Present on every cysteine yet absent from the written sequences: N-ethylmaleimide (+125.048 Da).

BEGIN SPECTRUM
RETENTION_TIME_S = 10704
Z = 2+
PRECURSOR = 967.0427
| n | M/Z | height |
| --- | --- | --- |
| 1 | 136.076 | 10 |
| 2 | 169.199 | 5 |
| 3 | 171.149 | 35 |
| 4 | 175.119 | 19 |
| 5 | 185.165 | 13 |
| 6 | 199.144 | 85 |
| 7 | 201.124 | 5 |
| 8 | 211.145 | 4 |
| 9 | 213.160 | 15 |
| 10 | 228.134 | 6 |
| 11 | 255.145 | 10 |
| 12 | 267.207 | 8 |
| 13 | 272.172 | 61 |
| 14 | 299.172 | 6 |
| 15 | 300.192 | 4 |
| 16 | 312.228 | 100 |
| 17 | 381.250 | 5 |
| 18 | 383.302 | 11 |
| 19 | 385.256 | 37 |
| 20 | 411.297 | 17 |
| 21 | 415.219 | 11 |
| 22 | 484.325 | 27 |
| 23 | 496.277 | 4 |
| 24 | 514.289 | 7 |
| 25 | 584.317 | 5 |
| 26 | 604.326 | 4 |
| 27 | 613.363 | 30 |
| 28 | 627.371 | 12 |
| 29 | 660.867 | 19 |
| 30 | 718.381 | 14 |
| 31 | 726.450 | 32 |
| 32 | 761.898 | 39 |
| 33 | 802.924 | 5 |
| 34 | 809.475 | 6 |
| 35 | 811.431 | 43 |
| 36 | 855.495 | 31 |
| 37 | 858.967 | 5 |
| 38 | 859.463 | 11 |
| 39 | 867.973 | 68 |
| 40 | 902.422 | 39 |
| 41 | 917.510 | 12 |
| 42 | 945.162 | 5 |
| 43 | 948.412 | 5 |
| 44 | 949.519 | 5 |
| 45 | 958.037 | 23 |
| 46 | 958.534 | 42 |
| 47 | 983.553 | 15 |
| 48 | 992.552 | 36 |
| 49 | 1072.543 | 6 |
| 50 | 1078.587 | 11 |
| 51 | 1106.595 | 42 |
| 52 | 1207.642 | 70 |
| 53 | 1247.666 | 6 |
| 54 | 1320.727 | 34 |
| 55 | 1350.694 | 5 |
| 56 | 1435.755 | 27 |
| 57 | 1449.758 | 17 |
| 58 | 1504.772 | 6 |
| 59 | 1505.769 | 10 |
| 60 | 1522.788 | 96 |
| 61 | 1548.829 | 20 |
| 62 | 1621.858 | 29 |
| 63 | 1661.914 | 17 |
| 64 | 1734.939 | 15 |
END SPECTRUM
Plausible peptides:
- VVLVSDLTNHELEVLPR	near certain, 99%
PTMs: none
Formula: C86H145N23O27
Monoisotopic mass: 1932.0680 Da
Cleavages seen: 14 of 16
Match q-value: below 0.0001
Source protein: Transcription elongation factor SPT5 (Spt5, Q9V460)
Protein positions: 541-557
Measured neutral mass: 1932.071 Da
Peak labels: {"171.149": "a2", "175.119": "y1", "185.165": "int. VL-CO", "199.144": "b2", "211.145": "int. LP", "213.160": "int. VL", "255.145": "y2-NH3", "272.172": "y2", "300.192": "int. LVS", "312.228": "b3", "383.302": "a4", "385.256": "y3", "411.297": "b4", "415.219": "int. LVSD", "484.325": "y4", "604.326": "b11^2", "660.867": "b12^2", "718.381": "y12^2", "761.898": "y13^2", "802.924": "y14-NH3^2", "809.475": "b8-H2O", "811.431": "y14^2", "855.495": "y7", "858.967": "y15-H2O^2", "859.463": "y15-NH3^2", "867.973": "y15^2", "917.510": "y16^2", "958.037": "parent-H2O^2", "958.534": "parent-NH3^2", "992.552": "y8", "1078.587": "b10", "1106.595": "y9", "1207.642": "b11", "1320.727": "b12", "1435.755": "y12", "1449.758": "b13", "1504.772": "y13-H2O", "1505.769": "y13-NH3", "1522.788": "y13", "1548.829": "b14", "1621.858": "y14", "1661.914": "b15", "1734.939": "y15"}

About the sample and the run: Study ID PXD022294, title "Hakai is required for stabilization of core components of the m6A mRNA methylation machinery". The sample material stems from Drosophila melanogaster. The sample: strain: S2R+; material: cells; genotype: control knockdown (lacZ dsRNA). The proteins were cleaved with trypsin. Instrument: Q Exactive Plus (fragmentation by HCD).